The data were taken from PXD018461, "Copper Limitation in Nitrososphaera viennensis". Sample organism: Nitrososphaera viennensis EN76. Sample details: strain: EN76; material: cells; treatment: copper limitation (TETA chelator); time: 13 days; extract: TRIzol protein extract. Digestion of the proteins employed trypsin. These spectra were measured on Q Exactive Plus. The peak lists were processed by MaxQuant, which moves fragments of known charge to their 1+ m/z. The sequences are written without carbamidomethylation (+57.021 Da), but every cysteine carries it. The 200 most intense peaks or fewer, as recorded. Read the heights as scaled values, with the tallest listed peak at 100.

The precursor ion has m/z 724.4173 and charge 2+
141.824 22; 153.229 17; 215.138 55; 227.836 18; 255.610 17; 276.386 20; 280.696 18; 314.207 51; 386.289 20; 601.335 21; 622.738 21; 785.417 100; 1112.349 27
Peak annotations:
  215.138 b2
  314.207 b3
  601.335 y6
  785.417 y8
Peptide call: TLVLVHPSPQTGAK
Estimated confidence: probable, 90%
Also possible: nothing close
Modifications: none; Elemental formula: C65H110N18O19; Theoretical neutral mass: 1446.8195 Da; Bond coverage: 4 of 13; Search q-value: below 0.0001; Precursor neutral mass: 1446.820 Da; Residues the ladder does not order: T1-L2, L4-H6, P7-S8, P9-K14